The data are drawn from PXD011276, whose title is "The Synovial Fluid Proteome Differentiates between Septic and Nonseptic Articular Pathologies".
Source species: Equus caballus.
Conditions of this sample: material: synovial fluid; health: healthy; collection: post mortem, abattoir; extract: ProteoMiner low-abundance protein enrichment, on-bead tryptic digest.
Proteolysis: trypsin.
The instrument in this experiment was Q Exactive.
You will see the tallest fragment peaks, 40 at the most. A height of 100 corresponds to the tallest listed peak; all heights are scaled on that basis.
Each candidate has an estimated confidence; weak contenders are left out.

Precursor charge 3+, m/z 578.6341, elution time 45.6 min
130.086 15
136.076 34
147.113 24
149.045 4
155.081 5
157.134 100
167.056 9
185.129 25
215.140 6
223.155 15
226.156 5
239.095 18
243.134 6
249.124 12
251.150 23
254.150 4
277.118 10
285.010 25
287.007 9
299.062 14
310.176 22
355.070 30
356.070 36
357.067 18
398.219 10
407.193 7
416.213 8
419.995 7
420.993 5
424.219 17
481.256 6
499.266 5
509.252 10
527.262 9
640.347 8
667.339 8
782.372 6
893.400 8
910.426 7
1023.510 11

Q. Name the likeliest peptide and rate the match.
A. ALEFLHLQDGSVNYK (confidence 99%)

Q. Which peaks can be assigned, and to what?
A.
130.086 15 y1-NH3
136.076 34 immonium Y
147.113 24 y1
149.045 4 n/a
155.081 5 n/a
157.134 100 a2
167.056 9 n/a
185.129 25 b2
215.140 6 LE-CO internal
223.155 15 LH-CO internal
226.156 5 n/a
239.095 18 n/a
243.134 6 LE internal
249.124 12 EF-CO internal
251.150 23 LH internal
254.150 4 n/a
277.118 10 EF internal
285.010 25 n/a
287.007 9 n/a
299.062 14 n/a
310.176 22 y2
355.070 30 n/a
356.070 36 n/a
357.067 18 n/a
398.219 10 FLH internal
407.193 7 y3-NH3
416.213 8 n/a
419.995 7 n/a
420.993 5 n/a
424.219 17 y3
481.256 6 n/a
499.266 5 n/a
509.252 10 n/a
527.262 9 EFLH internal
640.347 8 n/a
667.339 8 y6
782.372 6 y7
893.400 8 y8-NH3
910.426 7 y8
1023.510 11 y9